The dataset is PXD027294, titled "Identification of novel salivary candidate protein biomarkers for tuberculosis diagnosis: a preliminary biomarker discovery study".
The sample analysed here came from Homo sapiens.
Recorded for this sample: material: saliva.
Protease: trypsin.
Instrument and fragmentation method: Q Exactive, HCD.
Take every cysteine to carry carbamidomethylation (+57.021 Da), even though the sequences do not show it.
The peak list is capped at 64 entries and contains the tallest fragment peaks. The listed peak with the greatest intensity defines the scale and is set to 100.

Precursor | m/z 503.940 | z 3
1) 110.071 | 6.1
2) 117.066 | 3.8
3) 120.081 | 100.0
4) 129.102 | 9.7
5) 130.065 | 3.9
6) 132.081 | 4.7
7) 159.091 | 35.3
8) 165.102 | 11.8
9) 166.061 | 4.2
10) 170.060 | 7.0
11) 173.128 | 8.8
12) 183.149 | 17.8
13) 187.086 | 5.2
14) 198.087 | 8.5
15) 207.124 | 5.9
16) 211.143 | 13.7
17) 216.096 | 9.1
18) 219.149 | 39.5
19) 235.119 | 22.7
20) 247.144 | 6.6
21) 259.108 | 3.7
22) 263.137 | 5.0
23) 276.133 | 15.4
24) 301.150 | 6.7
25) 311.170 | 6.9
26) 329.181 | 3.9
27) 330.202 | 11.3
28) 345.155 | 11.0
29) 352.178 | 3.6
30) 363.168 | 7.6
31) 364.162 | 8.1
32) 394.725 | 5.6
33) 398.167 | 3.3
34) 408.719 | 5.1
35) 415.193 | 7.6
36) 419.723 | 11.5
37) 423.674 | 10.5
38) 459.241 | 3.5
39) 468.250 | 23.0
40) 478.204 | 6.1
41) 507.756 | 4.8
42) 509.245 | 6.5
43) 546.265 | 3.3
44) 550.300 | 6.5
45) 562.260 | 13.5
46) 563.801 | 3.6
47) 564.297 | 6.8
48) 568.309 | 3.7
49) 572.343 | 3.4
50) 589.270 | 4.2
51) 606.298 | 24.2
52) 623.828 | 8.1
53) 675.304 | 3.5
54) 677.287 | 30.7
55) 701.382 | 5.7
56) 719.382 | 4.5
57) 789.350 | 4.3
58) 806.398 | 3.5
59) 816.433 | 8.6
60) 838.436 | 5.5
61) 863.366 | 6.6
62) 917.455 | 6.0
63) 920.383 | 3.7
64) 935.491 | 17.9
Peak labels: 110.071 immonium H | 120.081 immonium F | 219.149 a2 | 247.144 b2 | 311.170 int(QSL-H2O) | 329.181 int(QSL) | 330.202 y3 | 345.155 int(FQS-H2O) | 363.168 int(FQS) | 364.162 int(PHE) | 419.723 y7²⁺ | 459.241 y8-H2O²⁺ | 468.250 y8²⁺ | 478.204 int(PHEN) | 509.245 int(HENK) | 568.309 y10²⁺ | 572.343 y5 | 606.298 int(PHENK) | 623.828 y11-NH3²⁺ | 701.382 y6 | 838.436 y7 | 935.491 y8
Putative peptide: VFQSLPHENKPLT
How sure: 99%
Lower-ranked matches: n/a
Modifications: none
Molecular formula: C69H108N18O20
Calculated monoisotopic mass: 1508.7987 Da
Bonds covered: 7 of 12
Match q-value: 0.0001
Source protein: Cystatin-B (CSTB, P04080)
Location: 69-81
Order not shown by the fragments: V1-F2, S4-L5, N9-K10, P11-T13